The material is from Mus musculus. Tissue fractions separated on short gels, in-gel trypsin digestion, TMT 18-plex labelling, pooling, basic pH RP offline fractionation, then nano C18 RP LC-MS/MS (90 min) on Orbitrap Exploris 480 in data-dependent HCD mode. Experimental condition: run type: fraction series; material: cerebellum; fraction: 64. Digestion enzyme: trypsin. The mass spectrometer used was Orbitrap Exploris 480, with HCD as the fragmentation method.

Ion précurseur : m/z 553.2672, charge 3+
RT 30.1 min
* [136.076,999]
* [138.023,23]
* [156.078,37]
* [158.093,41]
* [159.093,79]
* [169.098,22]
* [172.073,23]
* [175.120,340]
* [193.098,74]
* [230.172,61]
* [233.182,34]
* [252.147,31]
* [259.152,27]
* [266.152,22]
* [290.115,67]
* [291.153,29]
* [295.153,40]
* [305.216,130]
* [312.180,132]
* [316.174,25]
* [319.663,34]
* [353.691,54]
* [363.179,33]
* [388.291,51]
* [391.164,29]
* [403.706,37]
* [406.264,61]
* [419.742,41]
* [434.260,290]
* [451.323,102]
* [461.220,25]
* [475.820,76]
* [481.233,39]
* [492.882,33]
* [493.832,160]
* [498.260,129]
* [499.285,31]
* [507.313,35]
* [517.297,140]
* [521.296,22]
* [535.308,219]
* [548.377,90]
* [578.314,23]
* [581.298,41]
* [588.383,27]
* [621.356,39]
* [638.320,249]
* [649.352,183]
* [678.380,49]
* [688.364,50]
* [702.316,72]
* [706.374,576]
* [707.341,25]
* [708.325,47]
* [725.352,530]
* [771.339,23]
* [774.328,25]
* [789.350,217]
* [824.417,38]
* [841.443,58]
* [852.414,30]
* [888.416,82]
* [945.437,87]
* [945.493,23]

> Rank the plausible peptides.
(+304.21)-ETNGYSGM(+15.99)WHR - 99%

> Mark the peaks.
175.120 -> y(1) +R, 312.180 -> y(2) +H, 498.260 -> y(3) +W, 702.316 -> y(5) +GM(+15.99), 789.350 -> y(6) +S, 434.260 -> b(1) +(+304.21)-E, 535.308 -> b(2) +T, 649.352 -> b(3) +N, 706.374 -> b(4) +G, 158.093 -> y(1)-NH3, 295.153 -> y(2)-NH3, 481.233 -> y(3)-NH3, 581.298 -> y(4)-CH4SO, 638.320 -> y(5)-CH4SO, 725.352 -> y(6)-CH4SO, 771.339 -> y(6)-H2O, 888.416 -> y(7)-CH4SO, 945.437 -> y(8)-CH4SO, 517.297 -> b(2)-H2O, 688.364 -> b(4)-H2O, 852.414 -> b(5)-NH3, 406.264 -> a(1), 507.313 -> a(2), 621.356 -> a(3), 678.380 -> a(4), 172.073 -> int NG, 136.076 -> Imm-Y, 159.093 -> Imm-W, 305.216 -> intact tag

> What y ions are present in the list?
y1, y2, y3, y5 and y6.